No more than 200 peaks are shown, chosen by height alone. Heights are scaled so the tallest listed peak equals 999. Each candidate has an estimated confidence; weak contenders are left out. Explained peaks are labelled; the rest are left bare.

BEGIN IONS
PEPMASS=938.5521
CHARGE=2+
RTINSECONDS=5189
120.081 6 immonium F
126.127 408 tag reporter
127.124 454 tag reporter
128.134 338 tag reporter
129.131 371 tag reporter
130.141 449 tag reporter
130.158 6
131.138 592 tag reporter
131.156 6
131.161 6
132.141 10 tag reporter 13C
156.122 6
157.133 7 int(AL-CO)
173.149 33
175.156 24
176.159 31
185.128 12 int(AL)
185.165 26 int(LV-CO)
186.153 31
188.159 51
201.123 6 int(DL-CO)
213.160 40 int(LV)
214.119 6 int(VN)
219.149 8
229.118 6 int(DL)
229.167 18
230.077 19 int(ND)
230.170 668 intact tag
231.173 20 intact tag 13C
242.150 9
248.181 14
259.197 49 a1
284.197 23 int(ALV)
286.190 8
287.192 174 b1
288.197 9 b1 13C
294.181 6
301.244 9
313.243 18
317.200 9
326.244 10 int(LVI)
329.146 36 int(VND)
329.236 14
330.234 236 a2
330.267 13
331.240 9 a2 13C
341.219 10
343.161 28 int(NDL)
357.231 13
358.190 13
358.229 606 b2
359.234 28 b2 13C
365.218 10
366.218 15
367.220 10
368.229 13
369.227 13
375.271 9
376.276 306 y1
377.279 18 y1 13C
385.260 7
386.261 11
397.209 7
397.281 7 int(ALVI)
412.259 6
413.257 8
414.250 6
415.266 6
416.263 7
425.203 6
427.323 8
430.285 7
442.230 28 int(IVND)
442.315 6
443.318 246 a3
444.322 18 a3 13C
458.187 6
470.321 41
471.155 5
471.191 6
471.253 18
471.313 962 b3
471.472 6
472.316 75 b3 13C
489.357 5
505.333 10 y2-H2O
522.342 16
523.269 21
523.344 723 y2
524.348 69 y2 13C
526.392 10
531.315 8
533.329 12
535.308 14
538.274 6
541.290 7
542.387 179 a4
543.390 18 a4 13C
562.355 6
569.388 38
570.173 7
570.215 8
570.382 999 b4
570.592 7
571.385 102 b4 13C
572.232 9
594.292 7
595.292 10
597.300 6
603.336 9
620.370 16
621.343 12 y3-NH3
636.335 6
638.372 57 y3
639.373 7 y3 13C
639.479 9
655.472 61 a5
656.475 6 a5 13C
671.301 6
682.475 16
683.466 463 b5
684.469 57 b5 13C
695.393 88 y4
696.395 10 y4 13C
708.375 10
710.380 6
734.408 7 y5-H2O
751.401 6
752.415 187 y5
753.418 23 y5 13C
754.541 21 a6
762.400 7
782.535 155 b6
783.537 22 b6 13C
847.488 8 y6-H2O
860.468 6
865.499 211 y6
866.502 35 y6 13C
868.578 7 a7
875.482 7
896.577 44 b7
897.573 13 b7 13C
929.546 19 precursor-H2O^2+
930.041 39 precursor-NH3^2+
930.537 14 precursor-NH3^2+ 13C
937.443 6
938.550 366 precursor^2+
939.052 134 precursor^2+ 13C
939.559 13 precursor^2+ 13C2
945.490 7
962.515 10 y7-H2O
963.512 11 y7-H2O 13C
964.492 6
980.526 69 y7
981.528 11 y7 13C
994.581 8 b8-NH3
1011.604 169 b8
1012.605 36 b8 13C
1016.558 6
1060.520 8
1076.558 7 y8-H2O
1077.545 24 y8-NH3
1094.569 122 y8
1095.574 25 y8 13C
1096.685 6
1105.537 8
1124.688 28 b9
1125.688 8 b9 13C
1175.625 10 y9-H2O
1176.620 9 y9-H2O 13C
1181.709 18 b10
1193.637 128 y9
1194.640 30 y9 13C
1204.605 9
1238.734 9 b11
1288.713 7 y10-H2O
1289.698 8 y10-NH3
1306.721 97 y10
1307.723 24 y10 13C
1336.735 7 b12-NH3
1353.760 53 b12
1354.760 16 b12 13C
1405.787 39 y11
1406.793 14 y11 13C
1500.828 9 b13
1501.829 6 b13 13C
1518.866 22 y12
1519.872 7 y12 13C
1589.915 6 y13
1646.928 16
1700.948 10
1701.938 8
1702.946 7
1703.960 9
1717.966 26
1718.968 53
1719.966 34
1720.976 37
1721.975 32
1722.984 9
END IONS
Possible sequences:
- [TMT6plex]-GALVIVNDLGGDFK[TMT6plex] | 0.99
Calculated monoisotopic mass: 1875.0871 Da; Error: +1.3 ppm; Bonds covered: 13 of 13; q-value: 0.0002; From protein: Peroxisomal multifunctional enzyme type 2 (Hsd17b4, P51660); Position in protein: 33-46; Measured neutral mass: 1875.090 Da; Stretches of unproven order: none

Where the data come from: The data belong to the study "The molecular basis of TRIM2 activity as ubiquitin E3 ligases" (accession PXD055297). Organisms in this study: Homo sapiens and Mus musculus. Conditions of this sample: method: TMT isobaric labelling, high pH reversed-phase fractionation, nanoLC-MS/MS DDA; fraction: fraction 3. Digestion protease: trypsin. Acquired with HCD fragmentation.